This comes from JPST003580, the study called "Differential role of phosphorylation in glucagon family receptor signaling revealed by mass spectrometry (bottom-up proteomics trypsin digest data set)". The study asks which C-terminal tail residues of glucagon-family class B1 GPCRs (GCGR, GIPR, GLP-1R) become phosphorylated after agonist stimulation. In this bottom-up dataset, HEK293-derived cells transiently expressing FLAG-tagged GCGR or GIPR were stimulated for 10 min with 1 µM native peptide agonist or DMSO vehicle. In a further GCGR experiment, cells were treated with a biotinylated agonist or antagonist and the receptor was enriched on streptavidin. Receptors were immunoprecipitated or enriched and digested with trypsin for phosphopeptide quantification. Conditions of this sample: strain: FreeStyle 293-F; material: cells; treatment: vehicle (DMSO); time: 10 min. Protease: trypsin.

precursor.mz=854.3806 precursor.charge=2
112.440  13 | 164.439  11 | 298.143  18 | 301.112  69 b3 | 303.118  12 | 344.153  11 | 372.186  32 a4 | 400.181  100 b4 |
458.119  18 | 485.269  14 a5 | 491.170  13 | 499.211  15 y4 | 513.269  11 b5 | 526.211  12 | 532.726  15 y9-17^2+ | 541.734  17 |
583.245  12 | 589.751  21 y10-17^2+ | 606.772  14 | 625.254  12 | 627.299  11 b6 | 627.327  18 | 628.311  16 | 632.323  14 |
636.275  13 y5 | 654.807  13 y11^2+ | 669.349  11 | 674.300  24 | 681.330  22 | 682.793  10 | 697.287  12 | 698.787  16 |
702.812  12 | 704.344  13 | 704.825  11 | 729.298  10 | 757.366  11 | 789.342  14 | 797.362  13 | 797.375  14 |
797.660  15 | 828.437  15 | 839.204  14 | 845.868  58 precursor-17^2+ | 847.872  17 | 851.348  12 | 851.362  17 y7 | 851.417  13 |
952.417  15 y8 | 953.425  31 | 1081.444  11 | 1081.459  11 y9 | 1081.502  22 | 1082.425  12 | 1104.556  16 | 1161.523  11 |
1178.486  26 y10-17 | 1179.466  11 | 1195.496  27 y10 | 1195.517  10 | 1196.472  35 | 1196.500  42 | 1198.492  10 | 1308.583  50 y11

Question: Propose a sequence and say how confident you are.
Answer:
1. DGQVINETSQHHDDL (confidence 99%)

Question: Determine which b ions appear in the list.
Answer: b3, b4, b5 and b6.

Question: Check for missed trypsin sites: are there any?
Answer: No missed sites.

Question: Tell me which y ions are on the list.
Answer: y4, y5, y7, y8, y9, y10 and y11.

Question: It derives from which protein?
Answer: Vimentin (VIM, P08670), residues 451 to 465.